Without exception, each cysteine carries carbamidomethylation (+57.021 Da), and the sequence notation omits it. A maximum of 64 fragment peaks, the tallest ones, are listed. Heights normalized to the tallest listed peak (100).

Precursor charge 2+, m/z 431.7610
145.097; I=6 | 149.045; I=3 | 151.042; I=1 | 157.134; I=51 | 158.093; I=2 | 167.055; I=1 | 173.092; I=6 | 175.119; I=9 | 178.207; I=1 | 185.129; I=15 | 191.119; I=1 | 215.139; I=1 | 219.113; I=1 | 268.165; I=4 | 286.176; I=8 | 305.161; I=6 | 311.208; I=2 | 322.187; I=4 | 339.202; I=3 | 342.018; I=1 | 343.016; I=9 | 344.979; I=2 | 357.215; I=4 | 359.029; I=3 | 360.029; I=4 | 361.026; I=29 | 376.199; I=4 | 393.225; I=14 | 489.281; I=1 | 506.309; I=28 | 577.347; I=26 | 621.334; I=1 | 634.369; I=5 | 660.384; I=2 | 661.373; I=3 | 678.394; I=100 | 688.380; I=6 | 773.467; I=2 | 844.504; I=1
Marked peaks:
175.119  y1 +R
322.187  y2 +F
393.225  y3 +A
506.309  y4 +L
577.347  y5 +A
678.394  y6 +T
185.129  b2 +AI
286.176  b3 +T
357.215  b4 +A
158.093  y1-NH3
305.161  y2-NH3
376.199  y3-NH3
489.281  y4-NH3
660.384  y6-H2O
661.373  y6-NH3
773.467  y7-H2O
268.165  b3-H2O
339.202  b4-H2O
157.134  a2
145.097  internal TA-CO
173.092  internal TA
191.119  internal AF-CO
215.139  internal IT
219.113  internal AF
Leading candidate: AITALAFR
Certainty: 99%
PTMs: none
Bond coverage: 6 of 7
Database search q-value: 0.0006
Neutral mass: 861.507 Da
Order not shown by the fragments: A1-I2

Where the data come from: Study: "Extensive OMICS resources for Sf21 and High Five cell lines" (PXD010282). Species listed for the study: Spodoptera frugiperda and Trichoplusia ni. Sample details: strain: High Five; material: cells; extract: tryptic peptides, high pH reversed-phase prefractionated; method: MaxQuant Andromeda peak list, HCD FTMS. For digestion, trypsin was used. Fragment m/z values are singly charged equivalents where a charge could be assigned, and as recorded otherwise.